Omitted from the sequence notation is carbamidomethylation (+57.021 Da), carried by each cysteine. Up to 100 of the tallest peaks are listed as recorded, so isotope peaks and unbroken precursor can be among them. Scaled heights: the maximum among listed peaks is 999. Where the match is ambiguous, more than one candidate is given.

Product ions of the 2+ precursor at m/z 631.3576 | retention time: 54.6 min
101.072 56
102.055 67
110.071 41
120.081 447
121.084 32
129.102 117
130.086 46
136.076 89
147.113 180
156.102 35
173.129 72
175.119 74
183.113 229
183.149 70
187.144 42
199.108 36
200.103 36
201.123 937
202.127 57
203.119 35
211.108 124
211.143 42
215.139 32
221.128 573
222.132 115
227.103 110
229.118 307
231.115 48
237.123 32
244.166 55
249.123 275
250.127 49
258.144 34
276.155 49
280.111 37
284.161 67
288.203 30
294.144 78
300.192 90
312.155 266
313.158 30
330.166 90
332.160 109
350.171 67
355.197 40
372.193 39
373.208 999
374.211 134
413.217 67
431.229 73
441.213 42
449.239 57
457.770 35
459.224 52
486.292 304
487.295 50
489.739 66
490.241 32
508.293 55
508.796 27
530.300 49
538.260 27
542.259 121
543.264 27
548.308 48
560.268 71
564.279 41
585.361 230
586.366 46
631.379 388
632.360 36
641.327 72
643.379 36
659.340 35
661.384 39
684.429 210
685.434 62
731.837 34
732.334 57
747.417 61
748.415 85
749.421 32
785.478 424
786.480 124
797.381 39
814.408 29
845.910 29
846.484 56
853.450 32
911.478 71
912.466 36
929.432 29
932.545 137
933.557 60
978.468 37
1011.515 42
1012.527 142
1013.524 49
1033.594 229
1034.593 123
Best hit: EVTFTVVLPEK
Conf.: 0.99
Other candidates: n/a
PTMs: none; Chemical formula: C59H96N12O18; Calculated monoisotopic mass: 1260.6966 Da; Mass error: +3.2 ppm; Share of listed intensity explained: 71%; Bonds covered: 9 of 10; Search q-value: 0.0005; From protein: Inter-alpha-trypsin inhibitor heavy chain H4-like (PSYICH_LOCUS14615, A0A9P0D959); Residues: 109-119; Measured neutral mass: 1260.701 Da
Matched peaks: 147.11 y1; 276.16 y2; 373.21 y3; 486.29 y4; 585.36 y5; 684.43 y6; 785.48 y7; 932.55 y8; 1033.59 y9; 229.12 b2; 330.17 b3; 129.10 y1-H2O; 130.09 y1-NH3; 258.14 y2-H2O; 355.20 y3-H2O; 457.77 y8-H2O^2+; 508.29 y9-H2O^2+; 211.11 b2-H2O; 312.16 b3-H2O; 459.22 b4-H2O; 560.27 b5-H2O; 659.34 b6-H2O; 102.06 a1; 201.12 a2; 183.15 int LP-CO; 199.11 int PE-CO; 211.14 int LP; 221.13 int TF-CO; 227.10 int PE; 231.12 int TF-H2O; 249.12 int TF; 300.19 int TVV; 332.16 int TFT-H2O; 350.17 int TFT; 449.24 int VTFT; 120.08 imm. F; 121.08 imm. F isotope; 202.13 a2 isotope; 222.13 int TF-CO isotope; 250.13 int TF isotope; 313.16 b3-H2O isotope; 374.21 y3 isotope; 487.30 y4 isotope; 508.80 y9-H2O^2+ isotope; 586.37 y5 isotope; 685.43 y6 isotope; 786.48 y7 isotope; 1034.59 y9 isotope

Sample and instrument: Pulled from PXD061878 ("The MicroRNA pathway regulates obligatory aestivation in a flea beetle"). This sample is of Psylliodes chrysocephalus origin. Sample details: material: whole body, adult females (pool of 4). Digestion: trypsin. Mass spectrometer: Q Exactive. Fragmentation method: HCD.